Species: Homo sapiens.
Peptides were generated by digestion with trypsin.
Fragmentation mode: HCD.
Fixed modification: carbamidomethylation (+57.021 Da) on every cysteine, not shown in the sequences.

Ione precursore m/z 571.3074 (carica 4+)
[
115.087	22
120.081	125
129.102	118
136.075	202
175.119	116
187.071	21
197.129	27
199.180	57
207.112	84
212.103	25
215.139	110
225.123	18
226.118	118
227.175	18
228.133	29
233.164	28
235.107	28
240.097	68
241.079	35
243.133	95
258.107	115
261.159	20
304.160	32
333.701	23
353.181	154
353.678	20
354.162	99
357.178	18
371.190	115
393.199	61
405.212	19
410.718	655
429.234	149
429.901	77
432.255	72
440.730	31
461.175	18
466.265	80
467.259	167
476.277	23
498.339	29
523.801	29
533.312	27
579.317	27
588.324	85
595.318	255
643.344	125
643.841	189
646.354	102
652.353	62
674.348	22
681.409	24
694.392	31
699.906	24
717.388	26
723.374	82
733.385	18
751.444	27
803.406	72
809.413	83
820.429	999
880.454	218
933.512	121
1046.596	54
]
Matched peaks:
175.12: y1 +R
304.16: y2 +E
432.26: y3 +K
595.32: y4 +Y
723.37: y5 +Q
820.43: y6 +P
410.72: y6²⁺
933.51: y7 +L
467.26: y7²⁺
1046.60: y8 +L
523.80: y8²⁺
588.32: y9²⁺ +E
652.35: y10²⁺ +Q
235.11: b2 +YA
694.39: b6
809.41: b7 +D
405.21: b7²⁺
880.45: b8 +A
440.73: b8²⁺
353.68: y5-NH3²⁺
803.41: y6-NH3
579.32: y9-H2O²⁺
643.34: y10-H2O²⁺
643.84: y10-NH3²⁺
207.11: a2
187.07: internal-AD
199.18: internal-LL-CO
215.14: internal-EL-CO
225.12: internal-EL-H2O
226.12: internal-PQ
227.18: internal-LL
228.13: internal-VQ
233.16: internal-LF-CO
240.10: internal-QE-H2O
243.13: internal-EL
258.11: internal-QE
261.16: internal-LF
353.18: internal-QEL-H2O
357.18: internal-VQE
371.19: internal-QEL
120.08: Imm-F
136.08: Imm-Y
Interpretation: YAKLFADAVQELLPQYKER
Conf.: 0.99
Elemental formula: C106H164N26O30 | Calculated monoisotopic mass: 2281.2107 Da | Precursor mass error: -4.5 ppm | Matched intensity: 82% | Protein match: DNA replication licensing factor MCM7 (MCM7, P33993) | Protein positions: 73-91 | Measured neutral mass: 2281.200 Da | Residues whose order the peaks leave open: Y1-A2, K3-A6